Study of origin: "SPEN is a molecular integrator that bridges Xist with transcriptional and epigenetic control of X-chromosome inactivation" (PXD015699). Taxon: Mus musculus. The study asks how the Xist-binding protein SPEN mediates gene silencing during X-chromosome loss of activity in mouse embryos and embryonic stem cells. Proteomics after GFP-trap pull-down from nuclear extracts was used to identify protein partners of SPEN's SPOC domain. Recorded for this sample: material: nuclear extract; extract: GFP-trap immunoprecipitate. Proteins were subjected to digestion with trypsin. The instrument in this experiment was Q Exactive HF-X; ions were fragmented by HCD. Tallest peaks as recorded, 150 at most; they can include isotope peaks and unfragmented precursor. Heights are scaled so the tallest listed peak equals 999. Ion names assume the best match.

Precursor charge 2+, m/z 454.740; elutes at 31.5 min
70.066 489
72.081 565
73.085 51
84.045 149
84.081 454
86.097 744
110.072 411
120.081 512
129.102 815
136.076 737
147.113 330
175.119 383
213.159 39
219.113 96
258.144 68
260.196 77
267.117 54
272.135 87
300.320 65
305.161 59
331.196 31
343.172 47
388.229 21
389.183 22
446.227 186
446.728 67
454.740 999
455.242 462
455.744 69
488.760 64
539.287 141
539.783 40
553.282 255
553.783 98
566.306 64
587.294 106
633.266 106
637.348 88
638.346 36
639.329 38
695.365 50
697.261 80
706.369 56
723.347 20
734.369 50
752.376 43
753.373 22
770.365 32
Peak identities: 70.066 imm(P) | 120.081 imm(F) | 175.119 y1+ | 272.135 b2+ | 305.161 y2-NH3+ | 343.172 b3+ | 446.227 p-NH3++ | 446.728 p-NH3++ 13C | 454.740 p++ | 455.242 p++ 13C | 455.744 p++ 13C2 | 566.306 y4+ | 587.294 b5+ | 637.348 y5+ | 638.346 y5+ 13C | 706.369 a6+ | 734.369 b6+ | 752.376 y6+ | 753.373 y6+ 13C
Match: RDAPFFR, probability 0.99
Calculated monoisotopic mass: 907.4664 Da
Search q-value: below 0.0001
Source protein: Periphilin-1 (Pphln1, Q8K2H1)
Measured neutral mass: 907.465 Da
Stretches of unproven order: P4-F5